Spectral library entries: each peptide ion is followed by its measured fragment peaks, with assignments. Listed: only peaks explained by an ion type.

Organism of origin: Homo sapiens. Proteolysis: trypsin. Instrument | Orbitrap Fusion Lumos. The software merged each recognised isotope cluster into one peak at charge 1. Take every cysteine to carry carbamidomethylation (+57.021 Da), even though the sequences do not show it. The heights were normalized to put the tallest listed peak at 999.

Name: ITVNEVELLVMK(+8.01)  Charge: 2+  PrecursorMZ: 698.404
[
1282.718: 145 "y11+";
1181.670: 999 "y10+";
1082.603: 893 "y9+";
968.556: 391 "y8+";
839.513: 383 "y7+";
740.445: 232 "y6+";
611.401: 205 "y5+";
215.139: 376 "b2+";
201.123: 110 "internal-TV";
197.128: 228 "b2-H2O+";
187.144: 264 "a2+";
173.129: 168 "internal-TV-CO";
155.127: 186 "y1+"
]
Confidence in the match: almost certain

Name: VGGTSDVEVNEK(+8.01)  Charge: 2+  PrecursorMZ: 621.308
[
1241.611: 234 "precursor+";
1142.541: 999 "y11+";
1124.531: 343 "y11-H2O+";
1085.520: 405 "y10+";
1067.510: 199 "y10-H2O+";
1028.499: 188 "y9+";
1010.490: 67 "y9-H2O+";
927.451: 807 "y8+";
909.438: 38 "y8-H2O+";
844.406: 13 "b9+";
840.419: 376 "y7+";
826.396: 14 "b9-H2O+";
745.336: 42 "b8+";
727.326: 37 "b8-H2O+";
725.392: 271 "y6+";
626.324: 324 "y5+";
616.294: 13 "b7+";
608.314: 18 "y5-H2O+";
598.284: 25 "b7-H2O+";
543.264: 17 "y10++";
517.226: 58 "b6+";
499.216: 52 "b6-H2O+";
497.282: 155 "y4+";
431.177: 14 "internal-SDVE";
398.213: 186 "y3+";
384.188: 32 "b5-H2O+";
381.186: 27 "y3-NH3+";
315.167: 65 "b4+";
297.156: 78 "b4-H2O+";
287.172: 35 "a4+";
284.170: 34 "y2+";
266.159: 19 "y2-H2O+";
216.098: 36 "internal-GGT";
214.119: 103 "b3+";
198.087: 13 "internal-GGT-H2O";
159.077: 32 "internal-GT";
157.097: 168 "b2+";
155.127: 30 "y1+";
137.117: 16 "y1-H2O+";
131.082: 23 "internal-GT-CO";
129.102: 36 "a2+"
]
Confidence in the match: almost certain